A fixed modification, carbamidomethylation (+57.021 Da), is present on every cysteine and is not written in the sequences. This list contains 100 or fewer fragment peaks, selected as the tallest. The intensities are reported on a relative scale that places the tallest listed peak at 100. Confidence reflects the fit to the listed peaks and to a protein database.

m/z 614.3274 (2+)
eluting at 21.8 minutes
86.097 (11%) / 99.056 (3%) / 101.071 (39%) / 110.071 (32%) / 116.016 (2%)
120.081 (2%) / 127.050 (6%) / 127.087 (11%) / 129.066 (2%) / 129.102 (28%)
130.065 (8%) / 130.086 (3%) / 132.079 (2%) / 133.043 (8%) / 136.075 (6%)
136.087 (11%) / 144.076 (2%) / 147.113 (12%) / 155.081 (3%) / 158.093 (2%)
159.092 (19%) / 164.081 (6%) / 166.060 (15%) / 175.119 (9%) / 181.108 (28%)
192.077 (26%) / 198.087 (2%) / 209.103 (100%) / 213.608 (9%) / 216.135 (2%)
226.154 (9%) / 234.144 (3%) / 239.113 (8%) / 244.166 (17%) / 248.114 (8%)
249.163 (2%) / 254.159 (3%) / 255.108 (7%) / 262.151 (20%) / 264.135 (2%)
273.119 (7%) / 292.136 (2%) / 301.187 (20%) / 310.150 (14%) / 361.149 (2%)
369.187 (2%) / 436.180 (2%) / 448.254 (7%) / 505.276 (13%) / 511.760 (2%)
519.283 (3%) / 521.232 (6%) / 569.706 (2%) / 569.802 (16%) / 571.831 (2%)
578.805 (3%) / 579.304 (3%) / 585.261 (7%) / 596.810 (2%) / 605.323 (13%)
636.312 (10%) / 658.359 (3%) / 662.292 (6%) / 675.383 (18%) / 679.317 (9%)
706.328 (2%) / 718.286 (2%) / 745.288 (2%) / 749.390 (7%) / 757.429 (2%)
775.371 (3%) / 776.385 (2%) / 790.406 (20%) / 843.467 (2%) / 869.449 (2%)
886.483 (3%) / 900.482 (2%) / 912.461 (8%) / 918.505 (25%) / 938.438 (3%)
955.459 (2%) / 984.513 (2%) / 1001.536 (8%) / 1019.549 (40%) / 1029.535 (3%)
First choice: AHTKDGLGFGPK
Certainty: confident, 99%
PTMs: none | Intensity explained: 59% | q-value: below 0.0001 | Measured neutral mass: 1226.640 Da | Residues whose order the peaks leave open: G6-L7
Peak assignments: 209.103 [b2]; 1019.549 [y10]; 110.071 [imm H]; 181.108 [a2]; 129.102 [y1-H2O]; 918.505 [y9]; 790.406 [y8]; 301.187 [y3]; 675.383 [y7]; 244.166 [y2]; 569.802 [y11-H2O(2+)]; 310.150 [b3]; 505.276 [y5]; 605.323 [parent-H2O(2+)]; 147.113 [y1]; 86.097 [imm L/I]; 127.087 [GP-CO internal]; 226.154 [y2-H2O]; 1001.536 [y10-H2O]; 239.113 [HT internal]; 448.254 [y4]; 130.086 [y1-NH3]; 658.359 [y7-NH3]; 579.304 [y11(2+) 13C]; 155.081 [GP internal]; 578.805 [y11(2+)]; 292.136 [b3-H2O]; 120.081 [imm F]; 900.482 [y9-H2O]

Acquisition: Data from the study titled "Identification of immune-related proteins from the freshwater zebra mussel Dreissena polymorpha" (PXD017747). The sample derives from Dreissena polymorpha. Protease: trypsin. The mass spectrometer used for acquisition was Q Exactive HF.